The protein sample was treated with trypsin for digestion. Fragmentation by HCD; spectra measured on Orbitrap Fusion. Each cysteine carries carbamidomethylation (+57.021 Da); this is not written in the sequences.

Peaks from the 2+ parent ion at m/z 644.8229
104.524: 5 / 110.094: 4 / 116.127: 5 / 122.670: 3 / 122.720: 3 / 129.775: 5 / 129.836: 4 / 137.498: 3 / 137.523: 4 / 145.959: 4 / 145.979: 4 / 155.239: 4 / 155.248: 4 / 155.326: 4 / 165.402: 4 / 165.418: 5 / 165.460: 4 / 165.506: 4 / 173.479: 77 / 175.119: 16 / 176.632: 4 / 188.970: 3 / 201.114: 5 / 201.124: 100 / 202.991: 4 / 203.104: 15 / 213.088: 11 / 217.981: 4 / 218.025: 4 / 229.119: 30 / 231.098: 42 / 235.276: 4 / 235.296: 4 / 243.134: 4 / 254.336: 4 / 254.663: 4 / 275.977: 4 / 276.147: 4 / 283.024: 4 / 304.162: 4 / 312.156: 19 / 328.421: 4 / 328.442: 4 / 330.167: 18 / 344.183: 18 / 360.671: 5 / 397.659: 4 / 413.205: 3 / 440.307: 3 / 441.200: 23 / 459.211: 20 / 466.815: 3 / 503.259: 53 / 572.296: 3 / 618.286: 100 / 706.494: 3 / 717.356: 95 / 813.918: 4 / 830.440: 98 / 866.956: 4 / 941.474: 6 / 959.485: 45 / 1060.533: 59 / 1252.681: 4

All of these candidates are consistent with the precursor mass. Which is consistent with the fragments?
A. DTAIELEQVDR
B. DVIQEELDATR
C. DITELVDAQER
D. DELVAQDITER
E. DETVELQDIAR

C; DITELVDAQER.

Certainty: firm
Peak assignments:
175.119,y(1)
201.124,a(2)
203.104,internal TE-CO
213.088,internal TE-H2O
229.119,b(2)
231.098,internal TE
243.134,internal EL
304.162,y(2)
312.156,b(3)-H2O
330.167,b(3)
344.183,internal ITE
441.200,b(4)-H2O
459.211,b(4)
503.259,y(4)
572.296,b(5)
618.286,y(5)
717.356,y(6)
830.440,y(7)
941.474,y(8)-H2O
959.485,y(8)
1060.533,y(9)